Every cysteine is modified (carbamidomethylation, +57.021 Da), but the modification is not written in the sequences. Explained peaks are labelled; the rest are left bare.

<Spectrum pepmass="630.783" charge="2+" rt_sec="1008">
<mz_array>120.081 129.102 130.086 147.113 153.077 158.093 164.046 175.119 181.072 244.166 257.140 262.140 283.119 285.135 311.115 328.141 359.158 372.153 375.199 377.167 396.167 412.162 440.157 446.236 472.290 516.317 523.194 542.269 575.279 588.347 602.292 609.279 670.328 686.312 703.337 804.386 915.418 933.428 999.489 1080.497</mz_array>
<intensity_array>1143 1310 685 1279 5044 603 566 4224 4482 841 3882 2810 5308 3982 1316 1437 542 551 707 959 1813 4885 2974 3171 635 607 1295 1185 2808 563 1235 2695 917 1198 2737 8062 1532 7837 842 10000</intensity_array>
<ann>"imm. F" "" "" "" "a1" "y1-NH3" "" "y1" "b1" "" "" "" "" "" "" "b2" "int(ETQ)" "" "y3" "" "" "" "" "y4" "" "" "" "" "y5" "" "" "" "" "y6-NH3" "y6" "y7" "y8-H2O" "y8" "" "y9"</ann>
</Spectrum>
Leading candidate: (carb)-HFETQEAAER
Match probability: 99%
Close rivals: none
Formula: C52H77N17O20
Calculated mass: 1259.5531 Da

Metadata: organism=Homo sapiens. Sample details: clinical group: histologically normal; time: adult; material: monocytes; extract: basic reversed-phase peptide fractionation; method: basic reversed-phase fractionation, LTQ Orbitrap Elite; fraction: 06. The data were collected using HCD fragmentation.